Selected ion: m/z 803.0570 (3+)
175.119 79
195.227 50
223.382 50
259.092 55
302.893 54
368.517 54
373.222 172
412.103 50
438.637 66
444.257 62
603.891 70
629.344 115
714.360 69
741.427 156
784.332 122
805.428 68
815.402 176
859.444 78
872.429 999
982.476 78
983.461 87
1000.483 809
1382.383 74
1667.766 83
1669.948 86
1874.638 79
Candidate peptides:
* EEVKEVYM(ox)GNVIQGGEGQAPTR, probability 0.90
Precursor mass error: +0.3 ppm; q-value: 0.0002; Protein's organism: Mus musculus; Measured neutral mass: 2406.149 Da
Fragment annotation: {"y9": 872.429, "y10": 1000.483, "y8": 815.402, "y3": 373.222, "y6": 629.344, "y10-NH3": 983.461, "y1": 175.119, "b18 2+": 982.476, "b6": 714.360, "y4": 444.257, "b2": 259.092}

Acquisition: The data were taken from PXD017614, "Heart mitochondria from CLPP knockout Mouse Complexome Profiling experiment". Taxon: Mus musculus. For digestion, trypsin was used. Instrument | Q Exactive. Fragments with a clear isotope pattern were recalculated as singly charged ions.